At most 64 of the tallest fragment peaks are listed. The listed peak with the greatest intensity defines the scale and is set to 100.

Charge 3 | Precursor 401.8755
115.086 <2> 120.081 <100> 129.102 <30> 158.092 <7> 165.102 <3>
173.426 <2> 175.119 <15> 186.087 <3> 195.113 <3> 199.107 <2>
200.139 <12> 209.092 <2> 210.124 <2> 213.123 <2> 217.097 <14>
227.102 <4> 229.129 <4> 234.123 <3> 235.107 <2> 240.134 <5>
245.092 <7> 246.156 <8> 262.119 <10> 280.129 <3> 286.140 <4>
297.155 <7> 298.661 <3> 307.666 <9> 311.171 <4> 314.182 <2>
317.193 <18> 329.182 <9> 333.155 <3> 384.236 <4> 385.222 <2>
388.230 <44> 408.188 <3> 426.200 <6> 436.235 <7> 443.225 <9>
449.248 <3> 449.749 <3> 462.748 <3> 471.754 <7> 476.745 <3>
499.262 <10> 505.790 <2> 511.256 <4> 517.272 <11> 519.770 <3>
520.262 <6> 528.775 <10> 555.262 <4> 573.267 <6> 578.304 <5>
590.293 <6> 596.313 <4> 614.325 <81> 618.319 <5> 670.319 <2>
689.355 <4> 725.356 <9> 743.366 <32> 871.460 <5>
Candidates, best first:
1) FNAKEPEAAAR 0.99
Modified residues: none; Calculated monoisotopic mass: 1202.6044 Da; Precursor mass error: +0.2 ppm; Bond coverage: 10 of 10; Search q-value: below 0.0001; Protein match: NADPH-dependent butanol dehydrogenase (adh, C0D5Y6); Species: [Clostridium] asparagiforme; Stretches of unproven order: none
Labelled peaks:
mz,ion
120.081,imm(F)
158.092,y1-NH3
175.119,y1
186.087,int(NA)
199.107,int(EP-CO)
200.139,int(AK)
209.092,int(EP-H2O)
227.102,int(EP)
229.129,y2-NH3
234.123,a2
245.092,b2-NH3
246.156,y2
262.119,b2
298.661,y6-H2O++
307.666,y6++
311.171,int(AKE-H2O)
314.182,int(NAK)
317.193,y3
329.182,int(AKE)
333.155,b3
388.230,y4
436.235,y8++
443.225,int(NAKE)
462.748,y9-H2O++
471.754,y9++
499.262,y5-H2O
517.272,y5
519.770,y10-H2O++
520.262,y10-NH3++
528.775,y10++
573.267,b5-NH3
590.293,b5
596.313,y6-H2O
614.325,y6
670.319,b6-NH3
725.356,y7-H2O
743.366,y7
871.460,y8

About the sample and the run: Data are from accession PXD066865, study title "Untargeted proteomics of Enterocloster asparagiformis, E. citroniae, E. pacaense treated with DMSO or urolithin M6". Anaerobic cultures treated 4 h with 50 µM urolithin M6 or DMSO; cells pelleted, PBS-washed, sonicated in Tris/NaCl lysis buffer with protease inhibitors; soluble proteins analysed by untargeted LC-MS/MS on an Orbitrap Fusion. Sample details: material: cell lysate; treatment: vehicle (DMSO); time: 4 h. The digestion used trypsin. The measurements were made on Orbitrap Fusion.